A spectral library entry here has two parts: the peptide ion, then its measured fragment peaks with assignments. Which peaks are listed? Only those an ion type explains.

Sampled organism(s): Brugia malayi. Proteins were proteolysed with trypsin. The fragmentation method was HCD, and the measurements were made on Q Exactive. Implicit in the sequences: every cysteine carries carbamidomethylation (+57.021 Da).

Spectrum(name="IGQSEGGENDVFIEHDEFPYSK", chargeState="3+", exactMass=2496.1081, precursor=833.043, peaks=[(101.071, 10000, "imm Q"), (102.055, 3712, "imm E"), (110.071, 8175, "imm H"), (115.050, 1351, "int GG"), (120.081, 8492, "imm F"), (129.102, 6505, "y1-H2O"), (130.086, 3350, "y1-NH3"), (136.076, 2751, "imm Y"), (143.118, 1391, "a2"), (147.113, 3179, "y1"), (169.061, 4351, "int EG-H2O"), (171.113, 3693, "b2"), (186.087, 3910, "int GQ"), (187.071, 3778, "int EG"), (189.087, 1649, "int SE-CO"), (199.071, 3482, "int SE-H2O"), (216.134, 2002, "y2-H2O"), (217.081, 2323, "int SE"), (226.082, 1888, "int EN-H2O"), (230.077, 2210, "int ND"), (233.128, 4902, "int PY-CO"), (234.144, 7707, "y2"), (244.092, 2302, "int EN"), (249.098, 2902, "int EH-H2O"), (253.093, 4400, "int HD"), (255.108, 1486, "int GQS-H2O"), (261.123, 1961, "int PY"), (267.108, 2428, "int EH"), (273.119, 1725, "int GQS"), (299.171, 5309, "b3"), (329.145, 1631, "int NDV"), (348.155, 1853, "int PYS"), (364.124, 4755, "int EHD-H2O"), (382.135, 3528, "int EHD"), (397.208, 2091, "y3"), (494.260, 8002, "y4"), (641.328, 1795, "y5"), (827.372, 3861, "precursor-NH3^3"), (870.398, 1610, "y14^2"), (885.400, 1414, "y7"), (963.430, 1785, "y16^2"), (991.941, 7553, "y17^2"), (1022.454, 1773, "y8"), (1056.463, 2690, "y18^2"), (1099.979, 7074, "y19^2"), (1151.499, 1786, "y9"), (1192.517, 1921, "y21^2"), (1193.020, 3362, "y21^2 13C"), (1411.646, 1542, "y11")])
Reliability: 0.99

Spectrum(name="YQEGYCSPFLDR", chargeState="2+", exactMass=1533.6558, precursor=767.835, peaks=[(101.071, 159, "imm Q"), (112.087, 144, "imm R-NH3"), (120.081, 663, "imm F"), (133.043, 541, "imm C(cam)"), (136.076, 10000, "imm Y"), (157.097, 128, "int SP-CO"), (158.092, 257, "y1-NH3"), (175.119, 1696, "y1"), (185.092, 182, "int SP"), (187.071, 181, "int EG"), (217.133, 712, "int PF-CO"), (229.118, 129, "int LD"), (230.113, 185, "int QE-CO"), (240.097, 157, "int QE-H2O"), (245.128, 592, "int PF"), (258.108, 219, "int QE"), (273.119, 221, "y2-NH3"), (275.102, 808, "b2-NH3"), (290.145, 339, "y2"), (292.129, 1808, "b2"), (332.160, 164, "int SPF"), (350.133, 125, "int EGY"), (358.212, 137, "int PFL"), (386.202, 132, "y3-NH3"), (403.229, 225, "y3"), (421.171, 407, "b3"), (461.165, 194, "b4-NH3"), (473.238, 160, "int PFLD"), (478.192, 154, "b4"), (550.298, 135, "y4"), (613.257, 133, "a5"), (630.323, 152, "y5-NH3"), (641.255, 133, "b5"), (647.350, 994, "y5"), (677.296, 202, "y11-H2O^2"), (734.382, 873, "y6"), (759.320, 184, "precursor-NH3^2"), (894.413, 1349, "y7"), (1057.479, 385, "y8"), (1114.498, 1392, "y9"), (1225.530, 244, "y10-H2O"), (1243.540, 1986, "y10")])
Reliability: 0.99

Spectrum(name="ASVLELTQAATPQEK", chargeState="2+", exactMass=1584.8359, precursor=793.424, peaks=[(101.071, 1025, "imm Q"), (102.055, 486, "imm E"), (129.102, 1584, "y1-H2O"), (130.086, 745, "y1-NH3"), (141.066, 646, "b2-H2O"), (147.113, 972, "y1"), (159.076, 867, "b2"), (159.113, 511, "int SV-CO"), (185.165, 850, "int VL-CO"), (187.107, 611, "int SV"), (197.129, 614, "int LT-H2O"), (198.123, 797, "int PQ-CO"), (212.103, 603, "int TQ-H2O"), (213.159, 800, "int VL"), (215.139, 2021, "int LT"), (226.118, 3665, "int PQ"), (230.113, 1208, "int TQ"), (240.098, 587, "int QE-H2O"), (240.134, 5093, "b3-H2O"), (243.134, 2505, "int LE"), (258.107, 557, "int QE"), (258.144, 3196, "b3"), (276.155, 1340, "y2"), (301.150, 646, "int TQA"), (309.154, 488, "int TPQ-H2O"), (327.165, 470, "int TPQ"), (343.233, 454, "a4"), (355.160, 1968, "int PQE"), (371.229, 671, "b4"), (386.203, 987, "y3-H2O"), (387.186, 1536, "y3-NH3"), (404.213, 516, "y3"), (482.261, 795, "b5-H2O"), (483.257, 753, "y4-H2O"), (500.271, 840, "b5"), (501.266, 10000, "y4"), (584.303, 556, "y5-H2O"), (595.342, 486, "b6-H2O"), (602.313, 2737, "y5"), (655.340, 472, "y6-H2O"), (673.350, 1641, "y6"), (744.388, 2017, "y7"), (784.422, 444, "precursor-H2O^2"), (855.419, 721, "y8-NH3"), (872.446, 1163, "y8"), (913.500, 562, "b9"), (973.494, 2544, "y9"), (1086.579, 1787, "y10"), (1215.621, 1057, "y11")])
Reliability: 0.99

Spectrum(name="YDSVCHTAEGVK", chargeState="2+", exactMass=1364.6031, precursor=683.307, peaks=[(102.055, 584, "imm E"), (110.072, 5405, "imm H"), (129.102, 5505, "y1-H2O"), (130.086, 4574, "y1-NH3"), (136.076, 10000, "imm Y"), (147.113, 7510, "y1"), (173.092, 556, "int TA"), (239.114, 1008, "int HT"), (251.102, 2862, "a2"), (279.098, 4424, "b2"), (298.096, 3569, "int CH"), (303.202, 2533, "y3"), (348.119, 2800, "b3-H2O"), (366.130, 2545, "b3"), (451.213, 818, "y8^2"), (503.282, 643, "y5"), (535.257, 485, "y10-H2O^2"), (544.264, 3679, "y10^2"), (604.330, 1061, "y6"), (674.304, 950, "precursor-H2O^2"), (741.392, 3224, "y7"), (901.421, 3226, "y8")])
Reliability: 0.99